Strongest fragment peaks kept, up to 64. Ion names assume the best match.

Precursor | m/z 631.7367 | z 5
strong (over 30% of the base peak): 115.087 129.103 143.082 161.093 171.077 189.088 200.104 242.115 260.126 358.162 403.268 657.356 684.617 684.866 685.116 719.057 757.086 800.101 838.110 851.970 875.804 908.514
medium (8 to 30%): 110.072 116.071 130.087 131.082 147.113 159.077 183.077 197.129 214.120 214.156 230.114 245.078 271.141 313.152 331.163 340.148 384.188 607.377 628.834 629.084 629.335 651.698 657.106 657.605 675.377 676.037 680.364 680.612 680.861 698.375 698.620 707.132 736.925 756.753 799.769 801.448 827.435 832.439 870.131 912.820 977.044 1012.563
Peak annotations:
242.12: b3-H2O
171.08: b2-H2O
875.80: y24^3+
161.09: a2
200.10: internal AQ
838.11: y23^3+
143.08: internal AA
189.09: b2
260.13: b3
403.27: y4
129.10: y1-H2O
757.09: y21^3+ isotope
800.10: y22^3+ isotope
851.97: y16^2+
115.09: internal AA-CO
358.16: internal LDE
719.06: y20^3+
908.51: y17^2+
331.16: b4
147.11: y1
651.70: y18^3+
271.14: internal AAQ
245.08: internal DE
675.38: y19^3+
977.04: y18^2+
756.75: y21^3+
799.77: y22^3+
230.11: internal SAA
159.08: internal SA
1012.56: y19^2+
130.09: y1-NH3
214.12: internal AAA
340.15: internal MAH
607.38: y12^2+
313.15: b4-H2O
110.07: immonium H
384.19: b5-H2O
736.93: y14^2+
131.08: internal SA-CO
801.45: y15^2+
Candidate peptides: {"TSAAAQLDELMAHLTEMQAKVAVRADAGKK": "99%"}
Mods: none | Molecular formula: C133H228N40O44S2 | Precursor mass error: +6.2 ppm | Share of listed intensity explained: 70% | Observed mass: 3153.647 Da | Stretches of unproven order: T1-S2, A5-Q6, M17-Q18, A19-D26, A27-K29

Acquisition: The sample material stems from Homo sapiens. Protease: trypsin. The fragmentation method was HCD.